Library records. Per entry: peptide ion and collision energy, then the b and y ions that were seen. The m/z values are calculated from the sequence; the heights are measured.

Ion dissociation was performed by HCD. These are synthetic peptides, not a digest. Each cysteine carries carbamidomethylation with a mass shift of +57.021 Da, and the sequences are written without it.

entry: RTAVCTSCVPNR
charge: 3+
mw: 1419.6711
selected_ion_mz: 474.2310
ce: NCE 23
peak_list:
  175.12: 3  # y1+
  193.61: 14  # y3++
  294.65: 7  # b5++
  323.16: 9  # y5++
  329.19: 5  # b3+
  345.17: 12  # b6++
  366.68: 11  # y6++
  386.21: 100  # y3+
  388.69: 3  # b7++
  417.20: 3  # y7++
  428.26: 32  # b4+
  468.70: 4  # b8++
  485.28: 31  # y4+
  497.22: 3  # y8++
  518.24: 3  # b9++
  588.29: 18  # b5+
  645.31: 65  # y5+
  689.34: 15  # b6+
  732.35: 28  # y6+
  776.37: 14  # b7+
  833.39: 18  # y7+
  936.40: 17  # b8+
  1035.47: 7  # b9+

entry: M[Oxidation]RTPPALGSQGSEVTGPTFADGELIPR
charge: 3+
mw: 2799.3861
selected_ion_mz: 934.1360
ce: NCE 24
peak_list:
  175.12: 8  # y1+
  272.17: 100  # y2+
  304.14: 6  # b2+
  385.26: 19  # y3+
  405.19: 17  # b3+
  420.72: 5  # b8++
  464.24: 3  # b9++
  498.34: 12  # y4+
  528.27: 4  # b10++
  556.78: 19  # b11++
  600.30: 13  # b12++
  608.32: 57  # y11++
  636.83: 29  # y12++
  664.82: 77  # b13++
  670.33: 18  # b6+
  684.40: 26  # y6+
  687.36: 23  # y13++
  714.35: 63  # b14++
  736.89: 9  # y14++
  764.87: 51  # b15++
  783.42: 30  # b7+
  793.39: 35  # b16++
  799.43: 32  # y7+
  801.41: 4  # y15++
  840.44: 8  # b8+
  841.91: 4  # b17++
  844.93: 3  # y16++
  870.47: 47  # y8+
  873.44: 5  # y17++
  892.44: 8  # b18++
  927.47: 11  # b9+
  965.97: 5  # b19++
  1001.49: 17  # b20++
  1017.54: 19  # y9+
  1055.53: 15  # b10+
  1059.00: 7  # b21++
  1087.51: 3  # b22++
  1101.56: 17  # y22++
  1112.55: 7  # b11+
  1118.58: 7  # y10+
  1152.03: 12  # b23++
  1198.61: 10  # y24++
  1199.58: 15  # b12+
  1208.58: 13  # b24++
  1215.64: 94  # y11+
  1265.12: 14  # b25++
  1272.66: 97  # y12+
  1328.63: 15  # b13+
  1373.71: 89  # y13+
  1427.69: 20  # b14+
  1472.77: 18  # y14+
  1528.74: 19  # b15+
  1585.76: 13  # b16+
  1601.82: 5  # y15+
  1688.85: 3  # y16+

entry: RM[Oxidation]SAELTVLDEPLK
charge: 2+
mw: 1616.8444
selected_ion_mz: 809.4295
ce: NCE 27
peak_list:
  147.11: 31  # y1+
  260.20: 6  # y2+
  357.25: 100  # y3+
  403.20: 5  # b7++
  452.73: 5  # b8++
  486.29: 66  # y4+
  566.79: 4  # b10++
  591.26: 5  # b5+
  601.32: 12  # y5+
  631.31: 5  # b11++
  679.83: 4  # b12++
  704.34: 5  # b6+
  714.40: 11  # y6+
  805.39: 7  # b7+
  813.47: 4  # y7+
  904.46: 16  # b8+
  1017.54: 15  # b9+
  1027.60: 5  # y9+
  1132.57: 70  # b10+
  1261.61: 57  # b11+
  1471.75: 11  # b13+